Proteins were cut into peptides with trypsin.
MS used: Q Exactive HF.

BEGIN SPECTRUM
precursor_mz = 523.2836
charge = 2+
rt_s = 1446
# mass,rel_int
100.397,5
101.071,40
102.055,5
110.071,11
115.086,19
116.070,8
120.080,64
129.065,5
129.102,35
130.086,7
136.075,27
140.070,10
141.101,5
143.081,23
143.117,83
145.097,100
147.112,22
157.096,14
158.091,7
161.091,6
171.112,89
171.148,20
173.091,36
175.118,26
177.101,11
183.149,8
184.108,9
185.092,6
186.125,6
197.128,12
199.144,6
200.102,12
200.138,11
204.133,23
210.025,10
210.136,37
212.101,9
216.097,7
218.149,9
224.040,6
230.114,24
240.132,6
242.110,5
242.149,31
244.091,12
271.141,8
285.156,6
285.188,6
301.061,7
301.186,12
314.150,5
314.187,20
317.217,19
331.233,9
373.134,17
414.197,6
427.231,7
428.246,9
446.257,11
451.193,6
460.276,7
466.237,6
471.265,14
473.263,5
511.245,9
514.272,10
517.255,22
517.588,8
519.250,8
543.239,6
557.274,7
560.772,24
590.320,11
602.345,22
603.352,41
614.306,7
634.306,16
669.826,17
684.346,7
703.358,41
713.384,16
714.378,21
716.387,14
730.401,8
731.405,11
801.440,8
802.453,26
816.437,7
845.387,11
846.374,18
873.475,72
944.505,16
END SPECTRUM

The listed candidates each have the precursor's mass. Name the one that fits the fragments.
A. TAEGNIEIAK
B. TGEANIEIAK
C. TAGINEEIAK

(C)
Number of matched b and y ions: 7 for A, 5 for B and 10 for C.

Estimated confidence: highly likely
Peak identities:
* 147.112 = y1
* 218.149 = y2
* 331.233 = y3
* 460.276 = y4
* 703.358 = y6
* 816.437 = y7
* 873.475 = y8
* 944.505 = y9
* 173.091 = b2
* 230.114 = b3
* 129.102 = y1-H2O
* 130.086 = y1-NH3
* 200.138 = y2-H2O
* 212.101 = b3-H2O
* 145.097 = a2
* 514.272 = p-H2O 2+
* 285.156 = int GIN
* 373.134 = int NEE
* 414.197 = int GINE
* 102.055 = imm(E)
Probably co-isolated: VAAAQGVELGK, 2+, precursor 521.80. Ions: b2 171.112, y2 204.133, b3 242.149, y3 317.217, y4 446.257, y6 602.345, y8 801.440